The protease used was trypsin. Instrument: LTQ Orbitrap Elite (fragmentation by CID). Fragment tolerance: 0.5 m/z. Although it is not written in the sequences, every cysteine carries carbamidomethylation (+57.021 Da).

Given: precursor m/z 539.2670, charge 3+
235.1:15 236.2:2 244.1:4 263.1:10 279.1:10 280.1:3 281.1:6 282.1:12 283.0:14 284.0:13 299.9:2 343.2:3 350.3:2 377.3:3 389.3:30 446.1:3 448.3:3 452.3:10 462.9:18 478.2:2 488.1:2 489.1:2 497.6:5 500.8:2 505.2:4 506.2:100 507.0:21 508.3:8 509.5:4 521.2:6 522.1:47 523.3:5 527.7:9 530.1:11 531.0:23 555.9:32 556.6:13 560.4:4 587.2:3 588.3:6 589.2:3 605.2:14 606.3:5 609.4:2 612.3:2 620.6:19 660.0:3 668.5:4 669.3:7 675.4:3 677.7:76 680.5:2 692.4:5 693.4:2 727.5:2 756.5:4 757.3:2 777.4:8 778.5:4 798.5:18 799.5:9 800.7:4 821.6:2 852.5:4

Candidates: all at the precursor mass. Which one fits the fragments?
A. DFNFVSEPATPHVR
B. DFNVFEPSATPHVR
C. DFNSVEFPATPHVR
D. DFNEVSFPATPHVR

Option D.

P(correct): 99%
Fragment annotation:
- a2, 235.1
- b2, 263.1
- b3, 377.3
- y7^2, 389.3
- y12^3, 452.3
- y8^2, 462.9
- b4 or y9^2, 506.2
- y4, 508.3
- y4+i, 509.5
- y10^2, 555.9
- b5-H2O, 587.2
- b5-NH3, 588.3
- b5-NH3+i, 589.2
- b5, 605.2
- b5+i, 606.3
- y5, 609.4
- y11^2, 620.6
- y12^2, 677.7
- y6, 680.5
- b6, 692.4
- b6+i, 693.4
- y7, 777.4
- y7+i, 778.5